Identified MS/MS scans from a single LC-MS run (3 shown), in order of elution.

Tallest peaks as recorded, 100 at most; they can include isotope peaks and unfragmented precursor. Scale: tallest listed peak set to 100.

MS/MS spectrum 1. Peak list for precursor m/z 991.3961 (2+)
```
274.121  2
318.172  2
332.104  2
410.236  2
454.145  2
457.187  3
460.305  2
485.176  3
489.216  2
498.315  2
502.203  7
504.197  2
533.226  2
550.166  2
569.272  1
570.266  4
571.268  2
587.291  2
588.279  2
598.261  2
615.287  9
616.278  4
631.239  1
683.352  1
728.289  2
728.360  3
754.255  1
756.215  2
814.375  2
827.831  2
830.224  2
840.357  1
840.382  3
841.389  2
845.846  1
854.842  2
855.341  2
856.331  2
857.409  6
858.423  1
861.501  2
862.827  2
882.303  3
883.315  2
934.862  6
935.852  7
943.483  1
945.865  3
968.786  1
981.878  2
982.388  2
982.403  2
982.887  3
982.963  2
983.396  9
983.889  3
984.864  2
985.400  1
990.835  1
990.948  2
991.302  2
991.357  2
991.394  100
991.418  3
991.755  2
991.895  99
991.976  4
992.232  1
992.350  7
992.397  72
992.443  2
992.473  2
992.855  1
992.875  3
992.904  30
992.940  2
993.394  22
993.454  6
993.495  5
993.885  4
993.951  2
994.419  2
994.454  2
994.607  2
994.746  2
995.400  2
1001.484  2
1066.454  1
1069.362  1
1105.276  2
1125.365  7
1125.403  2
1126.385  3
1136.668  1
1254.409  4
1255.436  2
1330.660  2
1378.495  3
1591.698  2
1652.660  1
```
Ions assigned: parent(2+) at 991.39; parent(2+) M+1 at 991.90; b6 at 615.29; b5 at 502.20; y17(2+) at 934.86; b8 at 857.41; y11 at 1254.41; parent-17(2+) at 982.89; y7 at 882.30; b8-17 at 840.38; b5-17 at 485.18; b7 at 728.36; b8-17 M+1 at 841.39; a6 at 587.29; y16(2+) M+1 at 855.34; b2 at 274.12; parent-18(2+) at 982.40; y3 at 318.17; y16(2+) at 854.84; b6-17 at 598.26; y10 at 1125.40; y16-18(2+) at 845.85
Interpretation: IC(+57.02)GNGLLEGGEEC(+57.02)DC(+57.02)GNK
Assignment confidence: very strong, 99%
Close rivals: none in contention
Molecular formula: C76H124N24O32S3
Monoisotopic mass: 1980.7976 Da
Bond coverage: 8 of 17
Neutral mass: 1980.778 Da

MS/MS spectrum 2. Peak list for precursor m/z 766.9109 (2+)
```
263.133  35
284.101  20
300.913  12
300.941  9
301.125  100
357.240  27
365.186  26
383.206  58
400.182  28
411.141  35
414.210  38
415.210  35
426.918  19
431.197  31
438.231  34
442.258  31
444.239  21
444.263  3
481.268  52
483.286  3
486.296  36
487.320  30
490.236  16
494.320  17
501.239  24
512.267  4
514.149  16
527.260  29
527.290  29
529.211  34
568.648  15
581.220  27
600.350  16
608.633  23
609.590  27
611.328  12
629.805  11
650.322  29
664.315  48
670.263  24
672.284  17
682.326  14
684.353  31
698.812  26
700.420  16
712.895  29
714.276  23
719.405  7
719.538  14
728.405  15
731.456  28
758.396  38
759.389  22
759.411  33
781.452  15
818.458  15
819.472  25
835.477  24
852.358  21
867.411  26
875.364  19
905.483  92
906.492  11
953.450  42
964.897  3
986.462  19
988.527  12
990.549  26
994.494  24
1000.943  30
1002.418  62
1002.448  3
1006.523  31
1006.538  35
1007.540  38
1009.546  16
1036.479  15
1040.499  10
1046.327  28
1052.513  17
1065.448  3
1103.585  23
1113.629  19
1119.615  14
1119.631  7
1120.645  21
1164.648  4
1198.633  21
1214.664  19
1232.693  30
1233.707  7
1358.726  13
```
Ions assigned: b2 at 301.13; y8 at 905.48; b3 at 414.21; parent-17(2+) at 758.40; y9 M+1 at 1007.54; y9 at 1006.54; y4 at 487.32; y11 at 1232.69; b4 at 527.29; y8-18(2+) at 444.24; b2-17 at 284.10; y11-18 at 1214.66; y7 at 818.46; b5-17 at 611.33; y9-18 at 988.53; y8 M+1 at 906.49; y11 M+1 at 1233.71; y10 at 1119.63
Interpretation: WNLLTSETTQIVK
Assignment confidence: very strong, 99%
Close rivals: none in contention
Molecular formula: C69H113N17O22
Monoisotopic mass: 1531.8246 Da
Bond coverage: 6 of 12
Neutral mass: 1531.807 Da

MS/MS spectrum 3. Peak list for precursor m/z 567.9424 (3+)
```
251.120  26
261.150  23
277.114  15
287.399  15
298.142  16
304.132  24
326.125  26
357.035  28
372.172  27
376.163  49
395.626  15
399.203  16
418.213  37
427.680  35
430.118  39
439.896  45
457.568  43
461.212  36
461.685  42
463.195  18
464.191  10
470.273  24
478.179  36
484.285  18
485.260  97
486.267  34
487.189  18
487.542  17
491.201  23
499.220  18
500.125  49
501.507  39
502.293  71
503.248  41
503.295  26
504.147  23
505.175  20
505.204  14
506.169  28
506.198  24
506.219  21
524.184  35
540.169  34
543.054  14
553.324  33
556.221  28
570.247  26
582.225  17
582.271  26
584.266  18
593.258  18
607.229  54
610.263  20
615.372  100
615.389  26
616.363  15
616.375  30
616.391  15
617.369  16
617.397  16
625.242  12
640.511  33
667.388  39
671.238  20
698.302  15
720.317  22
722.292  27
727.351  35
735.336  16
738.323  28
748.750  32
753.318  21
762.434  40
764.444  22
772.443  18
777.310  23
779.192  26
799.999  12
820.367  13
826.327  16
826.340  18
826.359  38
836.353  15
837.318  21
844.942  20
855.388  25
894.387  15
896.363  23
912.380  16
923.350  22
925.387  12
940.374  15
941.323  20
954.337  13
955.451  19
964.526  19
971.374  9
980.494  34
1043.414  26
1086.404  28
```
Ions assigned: y4-17 at 485.26; y4 at 502.29; y6 at 762.43; y4-17 M+1 at 486.27; y5 at 615.39; y4 M+1 at 503.30; a5 at 582.27; y2 at 261.15; b8-17 at 923.35; b5 at 610.26; b4 at 463.20; y4-18 at 484.29; b7 at 826.34; a8 at 912.38; y5 M+1 at 616.39; b8 at 940.37
Interpretation: YAPMFESNFIQINK
Assignment confidence: strong, 90%
Close rivals: none in contention
Molecular formula: C79H116N18O22S
Monoisotopic mass: 1700.8232 Da
Bond coverage: 7 of 13
Neutral mass: 1700.805 Da

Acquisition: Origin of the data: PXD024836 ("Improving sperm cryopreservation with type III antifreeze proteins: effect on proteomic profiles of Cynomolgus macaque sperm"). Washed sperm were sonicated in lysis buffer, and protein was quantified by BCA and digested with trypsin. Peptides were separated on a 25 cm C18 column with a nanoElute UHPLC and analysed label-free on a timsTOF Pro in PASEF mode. Peptides were generated by digestion with trypsin. Which instrument? timsTOF Pro.